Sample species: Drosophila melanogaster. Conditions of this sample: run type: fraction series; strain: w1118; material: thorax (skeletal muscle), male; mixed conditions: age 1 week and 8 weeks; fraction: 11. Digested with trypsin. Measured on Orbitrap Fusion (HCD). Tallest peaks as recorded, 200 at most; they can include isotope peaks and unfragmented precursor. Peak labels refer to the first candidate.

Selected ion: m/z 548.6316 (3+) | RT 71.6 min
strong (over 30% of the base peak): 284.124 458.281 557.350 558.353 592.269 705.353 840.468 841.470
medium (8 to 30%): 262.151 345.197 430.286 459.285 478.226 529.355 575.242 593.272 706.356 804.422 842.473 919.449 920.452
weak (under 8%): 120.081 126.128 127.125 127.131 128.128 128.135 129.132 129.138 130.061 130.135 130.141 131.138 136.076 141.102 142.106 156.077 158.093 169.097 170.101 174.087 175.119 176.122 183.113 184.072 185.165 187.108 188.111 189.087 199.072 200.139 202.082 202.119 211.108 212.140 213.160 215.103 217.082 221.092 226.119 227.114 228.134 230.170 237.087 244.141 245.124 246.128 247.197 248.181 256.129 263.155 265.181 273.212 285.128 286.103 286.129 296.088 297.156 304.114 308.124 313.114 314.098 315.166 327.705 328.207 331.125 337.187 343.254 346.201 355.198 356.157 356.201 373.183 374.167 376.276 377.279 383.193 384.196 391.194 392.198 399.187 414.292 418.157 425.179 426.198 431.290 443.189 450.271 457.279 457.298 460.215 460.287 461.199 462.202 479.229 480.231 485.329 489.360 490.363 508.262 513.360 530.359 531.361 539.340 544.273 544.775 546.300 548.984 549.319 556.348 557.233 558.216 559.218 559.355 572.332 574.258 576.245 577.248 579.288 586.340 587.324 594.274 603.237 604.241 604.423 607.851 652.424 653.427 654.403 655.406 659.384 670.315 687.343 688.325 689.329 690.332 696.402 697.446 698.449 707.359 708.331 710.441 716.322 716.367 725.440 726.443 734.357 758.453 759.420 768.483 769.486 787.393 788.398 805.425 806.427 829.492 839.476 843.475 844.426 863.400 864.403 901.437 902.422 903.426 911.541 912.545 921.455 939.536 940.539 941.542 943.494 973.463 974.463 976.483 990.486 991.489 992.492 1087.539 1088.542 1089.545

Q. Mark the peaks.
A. 126.128 is reporter, 127.125 is reporter, 127.131 is reporter, 128.128 is reporter, 128.135 is reporter, 129.132 is reporter, 129.138 is reporter, 130.135 is reporter, 130.141 is reporter, 131.138 is reporter, 141.102 is PA-CO internal, 142.106 is PA-CO internal 13C, 158.093 is y1-NH3+, 169.097 is PA internal, 170.101 is PA internal 13C, 174.087 is NS-CO internal, 175.119 is y1+, 176.122 is y1+ 13C, 184.072 is NS-H2O internal, 185.165 is LV-CO internal, 187.108 is DV-CO internal, 188.111 is DV-CO internal 13C, 189.087 is SE-CO internal, 199.072 is SE-H2O internal, 200.139 is LN-CO internal, 202.082 is NS internal, 213.160 is LV internal, 215.103 is DV internal, 217.082 is SE internal, 228.134 is LN internal, 230.170 is cleaved tag, 244.141 is y2-H2O+, 245.124 is y2-NH3+, 246.128 is y2-NH3+ 13C, 262.151 is y2+, 263.155 is y2+ 13C, 284.124 is PAD internal, 285.128 is PAD internal 13C, 286.103 is SES-H2O internal, 286.129 is PAD internal 13C2, 297.156 is LNS-H2O internal, 304.114 is SES internal, 313.114 is NSE-H2O internal, 315.166 is LNS internal, 331.125 is NSE internal, 345.197 is b1+, 346.201 is b1+ 13C, 373.183 is y3-H2O+, 374.167 is y3-NH3+, 383.193 is VPAD internal, 384.196 is VPAD internal 13C, 391.194 is y3+, 392.198 is y3+ 13C, 418.157 is NSES internal, 430.286 is a2+, 431.290 is a2+ 13C, 458.281 is b2+, 459.285 is b2+ 13C, 460.215 is y4-H2O+, 460.287 is b2+ 13C2, 461.199 is y4-NH3+, 462.202 is y4-NH3+ 13C, 478.226 is y4+, 479.229 is y4+ 13C, 480.231 is y4+ 13C2, 529.355 is a3+, 530.359 is a3+ 13C, 531.361 is a3+ 13C2, 539.340 is b3-H2O+, 544.273 is y10++, 544.775 is y10++ 13C, 557.350 is b3+, 558.353 is b3+ 13C, 559.355 is b3+ 13C2, 574.258 is y5-H2O+, 575.242 is y5-NH3+, 576.245 is y5-NH3+ 13C, 577.248 is y5-NH3+ 13C2, 592.269 is y5+, 593.272 is y5+ 13C, 594.274 is y5+ 13C2, 654.403 is b4+, 655.406 is b4+ 13C, 687.343 is y6-H2O+, 688.325 is y6-NH3+, 689.329 is y6-NH3+ 13C, 690.332 is y6-NH3+ 13C2, 697.446 is a5+, 698.449 is a5+ 13C, 705.353 is y6+, 706.356 is y6+ 13C, 707.359 is y6+ 13C2, 725.440 is b5+, 726.443 is b5+ 13C, 787.393 is y7-NH3+, 788.398 is y7-NH3+ 13C, 804.422 is y7+, 805.425 is y7+ 13C, 806.427 is y7+ 13C2, 840.468 is b6+, 841.470 is b6+ 13C, 842.473 is b6+ 13C2, 843.475 is b6+ 13C3, 901.437 is y8-H2O+, 902.422 is y8-NH3+, 903.426 is y8-NH3+ 13C, 911.541 is a7+, 912.545 is a7+ 13C, 919.449 is y8+, 920.452 is y8+ 13C, 921.455 is y8+ 13C2, 939.536 is b7+, 940.539 is b7+ 13C, 941.542 is b7+ 13C2, 973.463 is y9-NH3+, 974.463 is y9-NH3+ 13C, 990.486 is y9+, 991.489 is y9+ 13C, 992.492 is y9+ 13C2, 1087.539 is y10+, 1088.542 is y10+ 13C, 1089.545 is y10+ 13C2

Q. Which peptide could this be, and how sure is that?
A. [TMT6plex]-DLVPADVLNSESR
Posterior probability: 0.99

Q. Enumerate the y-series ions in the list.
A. y1, y2, y3, y4, y5, y6, y7, y8, y9 and y10.

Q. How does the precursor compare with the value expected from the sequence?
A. The calculated m/z comes out at 548.6316, for an error of 0.0 ppm.

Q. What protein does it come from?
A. Serpin 4 (Spn42Da, Q7K8Y5), residues 181 to 193.

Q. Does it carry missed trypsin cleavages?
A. Zero.